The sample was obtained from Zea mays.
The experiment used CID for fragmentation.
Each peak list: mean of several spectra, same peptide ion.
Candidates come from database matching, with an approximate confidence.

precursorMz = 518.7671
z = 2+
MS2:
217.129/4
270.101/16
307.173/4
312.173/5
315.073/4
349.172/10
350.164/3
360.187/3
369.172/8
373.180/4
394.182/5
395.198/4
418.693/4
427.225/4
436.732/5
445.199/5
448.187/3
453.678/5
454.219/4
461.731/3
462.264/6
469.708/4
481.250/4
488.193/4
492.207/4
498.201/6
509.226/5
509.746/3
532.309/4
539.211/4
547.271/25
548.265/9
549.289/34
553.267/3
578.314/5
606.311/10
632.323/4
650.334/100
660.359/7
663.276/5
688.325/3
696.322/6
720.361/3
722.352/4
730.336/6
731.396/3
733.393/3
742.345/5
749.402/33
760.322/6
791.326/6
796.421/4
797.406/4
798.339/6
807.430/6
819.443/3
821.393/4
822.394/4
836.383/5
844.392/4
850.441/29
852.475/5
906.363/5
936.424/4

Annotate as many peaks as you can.
650.334 -> y6 | 549.289 -> y5 | 749.402 -> y7 | 850.441 -> y8 | 270.101 -> b3-H2O | 349.172 -> y3 | 369.172 -> b4-H2O | 462.264 -> y4 | 632.323 -> y6-H2O | 481.250 -> y9-H2O(2+) | 844.392 -> b9-H2O | 509.746 -> precursor-H2O(2+) | 688.325 -> b7 | 731.396 -> y7-H2O

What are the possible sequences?
GETVTSLSSR
Certainty: 0.99

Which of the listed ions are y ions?
y3, y4, y5, y6, y7 and y8.

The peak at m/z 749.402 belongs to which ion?
It is y7 at m/z 749.402: the last 7 residues (VTSLSSR), charge 1+.

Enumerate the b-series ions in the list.
b7.

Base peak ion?
At m/z 650.334 the ion is y6, which denotes the last 6 residues (TSLSSR), charge 1+.